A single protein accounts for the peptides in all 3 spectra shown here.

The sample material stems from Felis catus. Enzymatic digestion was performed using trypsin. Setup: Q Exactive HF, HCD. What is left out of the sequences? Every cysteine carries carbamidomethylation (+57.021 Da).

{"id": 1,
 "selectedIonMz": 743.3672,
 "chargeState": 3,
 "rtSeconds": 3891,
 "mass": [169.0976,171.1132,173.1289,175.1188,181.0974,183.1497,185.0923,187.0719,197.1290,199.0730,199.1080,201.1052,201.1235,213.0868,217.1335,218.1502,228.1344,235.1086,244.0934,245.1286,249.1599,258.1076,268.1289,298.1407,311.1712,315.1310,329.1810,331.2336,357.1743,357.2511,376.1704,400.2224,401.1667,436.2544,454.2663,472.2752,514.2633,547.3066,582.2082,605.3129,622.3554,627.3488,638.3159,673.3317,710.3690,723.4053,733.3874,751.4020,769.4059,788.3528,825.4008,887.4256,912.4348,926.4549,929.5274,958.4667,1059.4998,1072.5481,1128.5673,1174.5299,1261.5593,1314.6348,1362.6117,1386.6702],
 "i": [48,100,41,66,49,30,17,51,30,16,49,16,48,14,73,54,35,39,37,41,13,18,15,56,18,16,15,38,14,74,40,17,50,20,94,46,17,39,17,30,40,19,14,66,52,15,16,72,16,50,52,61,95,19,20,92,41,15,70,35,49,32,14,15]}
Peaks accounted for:
y_2+ +AK: 218.15
y_3+ +I: 331.23
y_5+ +SE: 547.31
y_6+ +Y: 710.37
y_7+ +D: 825.40
y_8+ +S: 912.43
y_9+ +F: 1059.50
y_10+ +D: 1174.53
y_11+ +S: 1261.56
y_12+ +T: 1362.61
b_4+: 472.28
b_7+ +PAE: 769.41
y_2-NH3+: 201.12
b_2-H2O+: 213.09
b_4-H2O+: 454.27
b_6-H2O+: 622.36
b_7-H2O+: 751.40
int. PAE: 298.14
int. PTSD: 401.17
Best match: ETKLPAEPTSDFSDYSEIAK, probability 0.99

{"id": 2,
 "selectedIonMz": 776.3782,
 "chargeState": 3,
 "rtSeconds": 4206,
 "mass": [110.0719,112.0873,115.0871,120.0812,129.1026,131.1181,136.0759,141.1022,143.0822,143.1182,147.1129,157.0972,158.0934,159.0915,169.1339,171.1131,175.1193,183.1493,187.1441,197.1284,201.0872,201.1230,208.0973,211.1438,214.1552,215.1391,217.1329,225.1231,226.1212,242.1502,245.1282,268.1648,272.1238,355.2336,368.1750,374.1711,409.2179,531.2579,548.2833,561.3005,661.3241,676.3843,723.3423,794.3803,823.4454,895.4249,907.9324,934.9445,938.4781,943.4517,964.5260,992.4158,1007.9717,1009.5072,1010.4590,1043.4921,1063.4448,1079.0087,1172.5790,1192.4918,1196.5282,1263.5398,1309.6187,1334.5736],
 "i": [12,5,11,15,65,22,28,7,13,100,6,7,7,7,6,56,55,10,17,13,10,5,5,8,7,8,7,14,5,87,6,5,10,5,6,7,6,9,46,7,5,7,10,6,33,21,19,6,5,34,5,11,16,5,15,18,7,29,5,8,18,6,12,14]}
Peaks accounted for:
y_1+ +R: 175.12
y_3++ +FE: 226.12
y_4+ +P: 548.28
y_5+ +K: 676.38
y_6+ +F: 823.45
y_7+ +D: 938.48
y_8+ +A: 1009.51
y_9+ +Y: 1172.58
y_14++: 907.93
y_15++ +A: 943.45
y_16++ +E: 1007.97
y_17++ +A: 1043.49
y_18++ +A: 1079.01
b_2+ +GI: 171.11
b_3+ +A: 242.15
y_1-NH3+: 158.09
y_4-NH3+: 531.26
y_15-NH3++: 934.94
a_2+: 143.12
a_3+: 214.16
int. AA-CO: 115.09
int. AA: 143.08
int. AE: 201.09
int. PF-CO: 217.13
int. PF: 245.13
int. AAE: 272.12
int. PFE: 374.17
immonium R-NH3: 112.09
immonium F: 120.08
immonium Y: 136.08
Best match: GIAAEAPMREEYADFKPFER, probability 0.99
Apparently also in the isolation window: LQIWDTAGQESFR/2 at m/z 775.90, with b_3+ 355.23, y_3+ 409.22, y_6+ 723.34, y_7+ 794.38, y_8+ 895.42, y_9+ 1010.46, y_10+ 1196.53, y_11+ 1309.62

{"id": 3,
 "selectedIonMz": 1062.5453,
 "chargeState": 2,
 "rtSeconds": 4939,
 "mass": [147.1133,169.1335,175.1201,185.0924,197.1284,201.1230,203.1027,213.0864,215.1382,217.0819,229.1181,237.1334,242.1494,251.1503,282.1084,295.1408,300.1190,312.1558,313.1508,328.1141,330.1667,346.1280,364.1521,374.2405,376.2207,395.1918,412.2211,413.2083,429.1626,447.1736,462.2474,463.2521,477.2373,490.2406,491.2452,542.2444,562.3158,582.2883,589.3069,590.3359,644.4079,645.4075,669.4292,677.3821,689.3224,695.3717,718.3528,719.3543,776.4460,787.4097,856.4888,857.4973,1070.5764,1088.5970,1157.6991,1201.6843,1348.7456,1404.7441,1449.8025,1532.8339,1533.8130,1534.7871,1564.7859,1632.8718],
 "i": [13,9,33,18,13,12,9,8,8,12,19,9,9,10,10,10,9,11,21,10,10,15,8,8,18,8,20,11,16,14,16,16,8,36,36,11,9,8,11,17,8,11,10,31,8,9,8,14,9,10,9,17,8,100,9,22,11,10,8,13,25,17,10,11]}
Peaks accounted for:
y_1+ +K: 147.11
y_3+ +TQ: 376.22
y_6+ +STL: 677.38
y_7+ +V: 776.45
y_10+ +PSQ: 1088.60
y_11+ +L: 1201.68
y_12+ +F: 1348.75
y_13+ +T: 1449.80
b_2+ +LD: 229.12
b_3+ +T: 330.17
y_10-H2O+: 1070.58
b_3-H2O+: 312.16
b_4-H2O+: 413.21
b_5-H2O+: 542.24
a_2+: 201.12
int. PSQ-H2O: 295.14
int. PSQ: 313.15
int. TED-H2O: 328.11
int. TED: 346.13
int. DTF: 364.15
int. PSQV: 412.22
int. DTTE: 447.17
int. DTFL: 477.24
Best match: LDTTEDTFLPSQVSTLTQK, probability 0.99

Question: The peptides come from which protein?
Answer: Reticulon (RTN4, A0ABI7VS56).

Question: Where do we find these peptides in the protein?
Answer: GIAAEAPMREEYADFKPFER (371-390), ETKLPAEPTSDFSDYSEIAK (704-723), LDTTEDTFLPSQVSTLTQK (808-826).

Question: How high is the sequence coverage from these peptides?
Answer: The coverage comes to 59 of 1190 residues, or 5%.